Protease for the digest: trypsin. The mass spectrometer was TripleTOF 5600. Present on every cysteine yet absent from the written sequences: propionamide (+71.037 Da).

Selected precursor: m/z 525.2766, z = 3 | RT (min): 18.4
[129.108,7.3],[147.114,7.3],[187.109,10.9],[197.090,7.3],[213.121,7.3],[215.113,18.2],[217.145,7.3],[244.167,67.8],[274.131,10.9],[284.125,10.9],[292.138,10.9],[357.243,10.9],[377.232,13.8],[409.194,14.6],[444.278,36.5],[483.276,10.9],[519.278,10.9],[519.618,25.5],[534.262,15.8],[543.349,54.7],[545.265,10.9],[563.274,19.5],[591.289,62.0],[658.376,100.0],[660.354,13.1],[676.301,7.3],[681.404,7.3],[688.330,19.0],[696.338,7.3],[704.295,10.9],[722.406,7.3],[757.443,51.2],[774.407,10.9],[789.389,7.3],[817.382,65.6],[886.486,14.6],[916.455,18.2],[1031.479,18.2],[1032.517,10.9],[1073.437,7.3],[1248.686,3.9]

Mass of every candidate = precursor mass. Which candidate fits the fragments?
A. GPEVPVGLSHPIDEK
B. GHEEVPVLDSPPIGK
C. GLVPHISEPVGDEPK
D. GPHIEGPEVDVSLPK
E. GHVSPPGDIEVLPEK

GPHIEGPEVDVSLPK, choice D.

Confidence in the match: very high, 99%
Annotation: 147.114 y1, 187.109 internal VS, 244.167 y2, 274.131 b3-H2O, 284.125 internal EGP, 292.138 b3, 357.243 y3, 409.194 b8(2+), 444.278 y4, 483.276 y9-H2O(2+), 519.278 precursor-H2O(3+), 534.262 b5, 543.349 y5, 591.289 b6, 658.376 y6, 688.330 b7, 757.443 y7, 789.389 a8, 817.382 b8, 886.486 y8, 916.455 b9, 1031.479 b10